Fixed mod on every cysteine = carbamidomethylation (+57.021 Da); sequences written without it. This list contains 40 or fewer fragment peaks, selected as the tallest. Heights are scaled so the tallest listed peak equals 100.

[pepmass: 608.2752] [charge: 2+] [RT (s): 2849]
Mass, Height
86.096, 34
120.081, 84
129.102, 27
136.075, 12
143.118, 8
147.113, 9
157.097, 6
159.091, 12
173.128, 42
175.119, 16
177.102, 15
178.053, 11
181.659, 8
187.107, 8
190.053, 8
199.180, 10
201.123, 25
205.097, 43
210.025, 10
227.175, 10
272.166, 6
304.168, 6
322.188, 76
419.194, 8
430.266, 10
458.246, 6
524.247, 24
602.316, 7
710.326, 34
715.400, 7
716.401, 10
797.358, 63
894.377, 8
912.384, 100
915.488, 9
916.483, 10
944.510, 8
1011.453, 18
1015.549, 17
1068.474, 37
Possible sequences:
  FGVDSWSDFR (prob. 99%)
Formula: C56H74N14O17
Precursor mass error: +0.2 ppm
Explained intensity: 66%
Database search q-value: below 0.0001
Taxon: Mus musculus
Precursor neutral mass: 1214.536 Da
Fragment annotation:
imm. F 120.081
int(GV-CO) 129.102
int(GV) 157.097
imm. W 159.091
y1 175.119
a2 177.102
b2 205.097
b3 304.168
y2 322.188
b4 419.194
y4 524.247
y5 710.326
y6 797.358
y7 912.384
y8 1011.453
y9 1068.474

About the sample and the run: Sample: Mus musculus. Conditions of this sample: material: keratinocytes; genotype: Cre-inducible TurboID-MAP3K1 transgenic. Proteins were digested with trypsin. MS instrument: Orbitrap Eclipse | fragmentation: HCD.